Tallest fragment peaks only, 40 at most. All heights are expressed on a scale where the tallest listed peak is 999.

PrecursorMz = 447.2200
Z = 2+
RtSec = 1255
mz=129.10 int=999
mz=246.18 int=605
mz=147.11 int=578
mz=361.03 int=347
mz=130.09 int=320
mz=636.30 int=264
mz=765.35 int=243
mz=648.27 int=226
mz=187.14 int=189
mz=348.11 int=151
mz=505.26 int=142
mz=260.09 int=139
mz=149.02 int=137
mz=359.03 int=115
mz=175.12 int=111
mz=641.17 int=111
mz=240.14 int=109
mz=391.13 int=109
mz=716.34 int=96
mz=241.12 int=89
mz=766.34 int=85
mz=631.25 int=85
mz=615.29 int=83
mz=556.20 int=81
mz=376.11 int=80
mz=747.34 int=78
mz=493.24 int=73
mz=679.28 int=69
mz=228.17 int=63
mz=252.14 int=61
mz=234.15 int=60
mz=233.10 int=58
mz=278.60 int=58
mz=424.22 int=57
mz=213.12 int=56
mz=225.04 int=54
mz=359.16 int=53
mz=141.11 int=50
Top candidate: KEMSGDVK (confidence 90%)
Modified residues: none
Elemental formula: C36H64N10O14S
Monoisotopic mass: 892.4324 Da
Cleavages seen: 5 of 7
Neutral mass: 892.425 Da
Peak assignments:
129.10,y1-H2O+
130.09,y1-NH3+
147.11,y1+
228.17,y2-H2O+
240.14,b2-H2O+
241.12,b2-NH3+
246.18,y2+
260.09,internal SGD
359.16,internal SGDV
391.13,internal MSGD
505.26,y5+
631.25,b6-NH3+
636.30,y6+
648.27,b6+
747.34,b7+
765.35,y7+

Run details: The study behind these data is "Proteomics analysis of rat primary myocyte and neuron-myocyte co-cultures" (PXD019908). Biological source: Rattus norvegicus. Sample conditions: material: neonatal cardiomyocyte and sympathetic neuron co-culture cells; treatment: co-culture with sympathetic stellate neurons. The protease here was trypsin. The mass spectrometer was Q Exactive.